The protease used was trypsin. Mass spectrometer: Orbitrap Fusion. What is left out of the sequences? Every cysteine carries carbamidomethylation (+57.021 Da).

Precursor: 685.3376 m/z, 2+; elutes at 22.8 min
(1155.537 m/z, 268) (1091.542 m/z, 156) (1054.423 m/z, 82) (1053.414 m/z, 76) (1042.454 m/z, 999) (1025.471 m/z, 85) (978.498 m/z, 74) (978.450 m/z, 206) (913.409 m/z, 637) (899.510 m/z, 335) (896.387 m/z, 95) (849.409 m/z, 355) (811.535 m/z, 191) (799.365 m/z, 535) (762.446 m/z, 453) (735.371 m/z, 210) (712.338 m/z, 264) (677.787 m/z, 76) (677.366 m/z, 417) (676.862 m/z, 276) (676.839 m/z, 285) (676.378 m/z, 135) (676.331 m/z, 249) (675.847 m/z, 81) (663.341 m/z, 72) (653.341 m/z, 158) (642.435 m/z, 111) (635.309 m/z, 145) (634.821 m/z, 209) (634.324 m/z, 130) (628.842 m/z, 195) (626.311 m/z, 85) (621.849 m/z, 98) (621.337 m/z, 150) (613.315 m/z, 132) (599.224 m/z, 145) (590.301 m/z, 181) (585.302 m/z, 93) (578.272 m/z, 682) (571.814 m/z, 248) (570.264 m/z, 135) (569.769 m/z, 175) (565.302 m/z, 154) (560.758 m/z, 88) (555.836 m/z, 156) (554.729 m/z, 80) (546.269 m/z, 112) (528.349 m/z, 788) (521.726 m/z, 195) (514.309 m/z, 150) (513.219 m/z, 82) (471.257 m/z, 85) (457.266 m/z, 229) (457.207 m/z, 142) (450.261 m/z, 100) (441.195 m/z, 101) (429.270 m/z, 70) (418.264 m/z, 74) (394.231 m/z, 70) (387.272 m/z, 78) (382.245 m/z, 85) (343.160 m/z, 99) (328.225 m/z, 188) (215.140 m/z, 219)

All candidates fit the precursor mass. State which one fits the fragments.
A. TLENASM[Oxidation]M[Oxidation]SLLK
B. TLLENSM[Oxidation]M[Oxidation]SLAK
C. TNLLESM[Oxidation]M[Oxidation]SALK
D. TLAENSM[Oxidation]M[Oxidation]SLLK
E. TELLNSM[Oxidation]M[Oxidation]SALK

B

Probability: 0.99
Annotated peaks:
215.140 → b2
328.225 → b3
418.264 → y4
429.270 → a4
457.207 → y8++
457.266 → b4
513.219 → y9-NH3++
521.726 → y9++
565.302 → y5
569.769 → y10-NH3++
578.272 → y10++
626.311 → y11-NH3++
634.821 → y11++
653.341 → precursor-CH4SO++
676.331 → precursor-H2O++
676.839 → precursor-NH3++
712.338 → y6
735.371 → y7-CH4SO
799.365 → y7
849.409 → y8-CH4SO
896.387 → y8-NH3
913.409 → y8
978.450 → y9-CH4SO
1042.454 → y9
1091.542 → y10-CH4SO
1155.537 → y10
Likely co-fragmented peptide: INDKHFEVVIR [z=2] - b3 343.160, y3 387.272, b4 471.257, y6 762.446, y7 899.510